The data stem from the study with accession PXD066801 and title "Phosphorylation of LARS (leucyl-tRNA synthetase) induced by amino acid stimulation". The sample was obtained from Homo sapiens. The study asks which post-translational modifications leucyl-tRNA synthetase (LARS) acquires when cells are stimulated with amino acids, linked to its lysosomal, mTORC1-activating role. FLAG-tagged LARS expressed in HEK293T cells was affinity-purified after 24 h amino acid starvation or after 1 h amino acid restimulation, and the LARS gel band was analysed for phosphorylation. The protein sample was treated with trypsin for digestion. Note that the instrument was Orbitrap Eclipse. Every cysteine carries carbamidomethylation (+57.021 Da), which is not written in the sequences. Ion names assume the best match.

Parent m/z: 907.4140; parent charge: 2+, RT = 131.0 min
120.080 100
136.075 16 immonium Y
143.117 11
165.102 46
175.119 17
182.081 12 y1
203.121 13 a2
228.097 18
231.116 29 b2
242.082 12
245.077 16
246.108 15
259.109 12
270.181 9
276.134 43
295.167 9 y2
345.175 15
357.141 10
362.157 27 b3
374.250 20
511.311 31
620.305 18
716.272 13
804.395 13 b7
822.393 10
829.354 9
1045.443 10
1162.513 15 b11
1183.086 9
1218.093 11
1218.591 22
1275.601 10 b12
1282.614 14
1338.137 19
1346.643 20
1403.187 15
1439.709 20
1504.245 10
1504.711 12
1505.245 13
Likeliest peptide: MVMISLEGEDGLDEIY (0.90)
Modifications: none
Precursor error: -1.5 ppm
Backbone bonds with an ion: 7 of 15
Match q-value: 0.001
Source protein: X-ray repair cross-complementing protein 5 (XRCC5, P13010)
Residues: 210-225
Observed mass: 1812.813 Da
Termini: one end was not made by the enzyme